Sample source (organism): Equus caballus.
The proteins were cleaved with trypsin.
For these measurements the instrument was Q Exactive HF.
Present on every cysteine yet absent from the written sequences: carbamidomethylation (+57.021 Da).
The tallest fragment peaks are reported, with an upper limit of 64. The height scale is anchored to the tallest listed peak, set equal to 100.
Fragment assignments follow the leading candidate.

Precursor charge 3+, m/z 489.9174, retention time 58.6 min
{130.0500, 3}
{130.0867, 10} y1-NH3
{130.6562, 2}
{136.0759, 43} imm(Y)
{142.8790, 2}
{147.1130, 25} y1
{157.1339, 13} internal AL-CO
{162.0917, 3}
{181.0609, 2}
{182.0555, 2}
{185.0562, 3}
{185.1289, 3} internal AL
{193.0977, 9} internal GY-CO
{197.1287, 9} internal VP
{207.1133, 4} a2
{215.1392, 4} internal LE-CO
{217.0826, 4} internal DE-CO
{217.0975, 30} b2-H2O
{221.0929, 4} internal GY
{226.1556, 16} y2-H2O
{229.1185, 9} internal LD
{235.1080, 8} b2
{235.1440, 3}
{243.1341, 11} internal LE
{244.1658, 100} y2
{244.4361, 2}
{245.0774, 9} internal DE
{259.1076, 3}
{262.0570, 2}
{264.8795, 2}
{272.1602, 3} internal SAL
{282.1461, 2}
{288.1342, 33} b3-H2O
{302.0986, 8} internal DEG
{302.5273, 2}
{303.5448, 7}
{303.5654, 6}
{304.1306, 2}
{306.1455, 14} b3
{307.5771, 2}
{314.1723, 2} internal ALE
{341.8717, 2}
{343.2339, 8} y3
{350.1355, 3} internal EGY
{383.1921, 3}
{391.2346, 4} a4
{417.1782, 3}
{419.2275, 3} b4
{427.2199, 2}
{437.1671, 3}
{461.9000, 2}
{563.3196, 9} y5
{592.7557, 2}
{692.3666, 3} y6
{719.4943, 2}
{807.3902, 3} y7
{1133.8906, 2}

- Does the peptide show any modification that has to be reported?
  No modification to report.

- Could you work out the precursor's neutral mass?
  1466.730 Da, the result of (m/z minus 1.00728) times 3.

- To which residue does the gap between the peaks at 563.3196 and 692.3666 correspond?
  A residue mass of 129.0426, that of glutamate (E), matches the observed gap of 129.0470.

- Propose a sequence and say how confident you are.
  1. FSALELDEGYVPK (99%)

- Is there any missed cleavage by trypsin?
  No.